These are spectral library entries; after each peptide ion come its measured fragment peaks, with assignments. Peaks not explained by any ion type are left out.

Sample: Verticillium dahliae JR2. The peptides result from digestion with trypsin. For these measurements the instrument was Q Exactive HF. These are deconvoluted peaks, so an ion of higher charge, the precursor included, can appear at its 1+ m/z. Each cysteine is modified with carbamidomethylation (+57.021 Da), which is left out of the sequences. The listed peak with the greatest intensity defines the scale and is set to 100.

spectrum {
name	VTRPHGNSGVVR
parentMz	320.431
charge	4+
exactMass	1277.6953
110.07  2 H immonium
112.09  3 R-NH3 immonium
127.05  2 int(SG-H2O)
137.60  3 y2(2+)
145.06  2 int(SG)
157.11  2 y1-H2O
158.09  7 y1-NH3
171.15  3 int(VV-CO)
172.07  2 int(GN)
173.13  3 a2
175.12  41 y1
187.13  2 y3(2+)
199.15  2 int(VV)
201.12  2 b2
235.12  2 int(PH)
241.09  2 int(GNS-H2O)
257.16  10 y2-NH3
259.10  2 int(GNS)
274.19  100 y2
357.22  8 b3
373.26  23 y3
430.28  5 y4
563.34  16 a5
591.34  18 b5
620.36  4 a6
648.36  11 b6
734.41  11 a7
744.39  5 b7-H2O
762.40  37 b7
821.44  11 a8
831.42  40 b8-H2O
849.43  18 b8
888.44  29 b9-H2O
906.45  19 b9
}
Confidence in the match: very strong, 99%

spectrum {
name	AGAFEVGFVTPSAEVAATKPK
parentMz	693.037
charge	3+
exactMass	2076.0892
177.10  5 int(GF-CO)
183.11  2 int(VT-H2O)
191.12  5 int(AF-CO)
200.10  11 b3
201.12  9 int(VT)
205.10  7 int(GF)
219.11  4 int(AF)
226.15  3 y2-H2O
230.15  3 int(TK)
244.17  10 y2
249.12  5 int(FE-CO)
276.13  3 int(GAF)
277.12  13 int(FE)
304.17  14 int(VGF)
319.18  8 a4
347.17  3 b4
372.26  3 y3
376.19  3 int(FEV)
385.17  5 int(PSAE)
405.22  13 int(GFVT)
433.21  3 int(FEVG)
448.22  4 a5
473.31  3 y4
476.21  6 b5
484.24  3 int(PSAEV)
544.35  8 y5
575.28  3 b6
615.39  13 y6
714.45  7 y7
751.92  6 y15(2+)
779.38  3 b8
801.46  3 y16(2+)
843.50  5 y8
914.52  14 y9
1001.57  6 y10
1080.61  3 y11-H2O
1098.62  100 y11
1199.66  42 y12
1298.73  8 y13
}
Confidence in the match: very strong, 99%